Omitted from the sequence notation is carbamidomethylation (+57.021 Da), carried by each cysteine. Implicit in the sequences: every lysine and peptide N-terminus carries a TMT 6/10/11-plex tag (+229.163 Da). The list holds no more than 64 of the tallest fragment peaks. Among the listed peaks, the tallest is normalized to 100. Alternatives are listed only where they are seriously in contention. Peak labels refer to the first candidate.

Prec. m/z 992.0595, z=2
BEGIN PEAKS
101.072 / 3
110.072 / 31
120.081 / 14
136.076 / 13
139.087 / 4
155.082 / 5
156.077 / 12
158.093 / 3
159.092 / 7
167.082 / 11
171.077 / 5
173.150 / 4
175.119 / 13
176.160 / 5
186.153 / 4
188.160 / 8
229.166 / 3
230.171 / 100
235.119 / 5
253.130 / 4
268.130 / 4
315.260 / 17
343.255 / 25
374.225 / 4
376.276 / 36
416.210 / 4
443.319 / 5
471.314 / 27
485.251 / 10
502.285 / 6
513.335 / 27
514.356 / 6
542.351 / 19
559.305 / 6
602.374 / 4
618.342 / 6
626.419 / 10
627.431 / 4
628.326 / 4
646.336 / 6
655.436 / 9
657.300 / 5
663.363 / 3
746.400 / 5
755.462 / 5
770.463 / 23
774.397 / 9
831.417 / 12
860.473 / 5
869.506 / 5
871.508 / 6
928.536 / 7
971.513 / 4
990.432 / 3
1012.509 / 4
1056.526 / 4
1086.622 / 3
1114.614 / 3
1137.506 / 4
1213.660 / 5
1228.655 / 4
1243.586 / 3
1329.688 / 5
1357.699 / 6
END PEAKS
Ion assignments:
230.171 → intact tag
376.276 → y_1
110.072 → imm. H
471.314 → b_2
513.335 → y_2
343.255 → b_1
770.463 → b_5
542.351 → b_3
315.260 → a_1
626.419 → y_3
655.436 → b_4
928.536 → b_7
159.092 → imm. W
1357.699 → b_10
514.356 → a_3
871.508 → b_6
1213.660 → y_8
869.506 → y_5
755.462 → y_4
443.319 → a_2
1228.655 → b_9
1114.614 → b_8
101.072 → imm. Q
1086.622 → a_8
Interpretation: LQALDTGWNELHK (prob. 0.99)
Modifications: only the fixed ones | Calculated monoisotopic mass: 1982.0991 Da | Matched intensity: 62% | Backbone bonds with an ion: 12 of 12 | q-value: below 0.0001 | Protein match: Spectrin beta chain, non-erythrocytic 1 (Sptbn1, Q62261) | Location: 1144-1156 | Organism: Mus musculus

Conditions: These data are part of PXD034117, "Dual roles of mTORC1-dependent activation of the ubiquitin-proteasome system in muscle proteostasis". The sample under study is from Mus musculus. Digestion of the proteins employed trypsin. Measurements were performed with Q Exactive HF as the instrument.